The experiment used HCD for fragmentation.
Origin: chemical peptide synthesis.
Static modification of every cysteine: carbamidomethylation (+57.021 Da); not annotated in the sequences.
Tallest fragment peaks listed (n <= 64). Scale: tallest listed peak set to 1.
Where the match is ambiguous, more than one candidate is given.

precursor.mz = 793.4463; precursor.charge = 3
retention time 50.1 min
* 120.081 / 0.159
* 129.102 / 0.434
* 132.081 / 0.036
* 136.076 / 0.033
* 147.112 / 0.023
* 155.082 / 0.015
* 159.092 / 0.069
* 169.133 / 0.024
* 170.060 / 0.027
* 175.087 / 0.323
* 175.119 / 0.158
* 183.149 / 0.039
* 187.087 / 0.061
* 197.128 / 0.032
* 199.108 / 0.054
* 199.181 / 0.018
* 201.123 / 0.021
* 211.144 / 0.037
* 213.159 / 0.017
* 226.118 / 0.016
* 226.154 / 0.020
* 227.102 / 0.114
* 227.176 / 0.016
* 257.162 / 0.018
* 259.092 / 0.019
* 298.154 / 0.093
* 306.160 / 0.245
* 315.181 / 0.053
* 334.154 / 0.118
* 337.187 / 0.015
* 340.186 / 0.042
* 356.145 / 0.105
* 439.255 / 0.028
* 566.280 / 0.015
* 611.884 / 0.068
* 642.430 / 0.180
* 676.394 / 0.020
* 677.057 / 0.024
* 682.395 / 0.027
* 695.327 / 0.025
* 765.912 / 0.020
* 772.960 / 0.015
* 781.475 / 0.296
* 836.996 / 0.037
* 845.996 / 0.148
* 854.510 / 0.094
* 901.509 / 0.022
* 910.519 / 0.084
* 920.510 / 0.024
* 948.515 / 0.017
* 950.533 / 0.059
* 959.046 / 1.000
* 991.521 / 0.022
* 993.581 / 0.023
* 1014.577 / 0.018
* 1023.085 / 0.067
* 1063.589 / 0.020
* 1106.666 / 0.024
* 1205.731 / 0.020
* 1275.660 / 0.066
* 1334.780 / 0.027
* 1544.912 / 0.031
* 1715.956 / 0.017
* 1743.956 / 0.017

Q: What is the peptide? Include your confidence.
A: FWKPEEPIEVIRPDIAALVR
How sure: confident

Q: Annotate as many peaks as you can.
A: 120.081 imm F; 159.092 imm W; 175.119 y1; 183.149 int. PI-28; 199.108 int. PE-28; 211.144 int. PI; 213.159 int. VI; 226.154 int. KP; 227.102 int. PE; 257.162 y2-17; 259.092 int. EE; 306.160 a2; 315.181 int. WK; 334.154 b2; 340.186 int. EPI; 356.145 int. PEE; 439.255 int. PIEV; 566.280 int. PEEPI; 611.884 y11(2+); 642.430 y6; 682.395 y18(3+); 695.327 int. PEEPIE; 772.960 y14-17(2+); 781.475 y14(2+); 836.996 y15-18(2+); 845.996 y15(2+); 854.510 y8; 901.509 y16-18(2+); 910.519 y16(2+); 950.533 y17-17(2+); 959.046 y17(2+); 993.581 y9-17; 1014.577 y18-17(2+); 1023.085 y18(2+); 1106.666 y10-17; 1205.731 y11-17; 1334.780 y12-17; 1544.912 y14-17